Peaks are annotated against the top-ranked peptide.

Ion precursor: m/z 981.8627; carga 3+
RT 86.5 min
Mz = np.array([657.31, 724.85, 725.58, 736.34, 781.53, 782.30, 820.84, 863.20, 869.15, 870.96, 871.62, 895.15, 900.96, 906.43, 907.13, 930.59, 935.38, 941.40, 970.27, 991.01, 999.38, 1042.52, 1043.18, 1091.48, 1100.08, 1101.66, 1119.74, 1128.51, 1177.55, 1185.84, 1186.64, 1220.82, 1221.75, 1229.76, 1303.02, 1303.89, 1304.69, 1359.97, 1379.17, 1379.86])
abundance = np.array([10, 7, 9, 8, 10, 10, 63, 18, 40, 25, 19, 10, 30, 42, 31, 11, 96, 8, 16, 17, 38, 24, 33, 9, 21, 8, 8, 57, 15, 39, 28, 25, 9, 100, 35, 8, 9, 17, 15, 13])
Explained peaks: y11^2 at 736.34, y13^2 +PA at 820.84, y14^2 +T at 870.96, y15^2 +A at 906.43, y16^2 +G at 935.38, y17^2 +Q at 999.38, y18^2 +S at 1042.52, y19^2 +N at 1100.08, y20^2 +G at 1128.51, y21^2 +D at 1185.84, y23^2 +FS at 1303.02, y23^3 at 869.15, b13 at 1304.69, b9-17 at 930.59
Best hit: LLLFSDGNSQGATPAAIEK(tmt)AVQEAQR - 90%
PTMs: a TMT 6/10/11-plex tag on K19
Matched intensity: 51%
From protein: Collagen alpha-1(VI) chain (COL6A1, P12109)
Organism: Homo sapiens
Neutral mass: 2942.566 Da
Residues whose order the peaks leave open: F4-S5, P14-A15, A16-R26

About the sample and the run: This one is from Homo sapiens. The digest was prepared with trypsin. These are CID spectra acquired on Orbitrap Fusion Lumos. Fragment tolerance: 0.5 m/z.